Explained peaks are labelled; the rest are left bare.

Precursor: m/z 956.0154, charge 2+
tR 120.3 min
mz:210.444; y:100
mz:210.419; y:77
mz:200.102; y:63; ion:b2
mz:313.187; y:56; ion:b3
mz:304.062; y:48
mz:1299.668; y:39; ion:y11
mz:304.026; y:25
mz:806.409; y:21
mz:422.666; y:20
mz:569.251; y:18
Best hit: AQLLWTAITDYVEIFK
Confidence in the match: 60%
Observed mass: 1910.016 Da

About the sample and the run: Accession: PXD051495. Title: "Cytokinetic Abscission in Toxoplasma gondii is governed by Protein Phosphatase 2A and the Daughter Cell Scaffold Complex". The analysed material came from Toxoplasma gondii. Peptides were produced with trypsin as the protease. The experiment used Q Exactive HF as its mass spectrometer.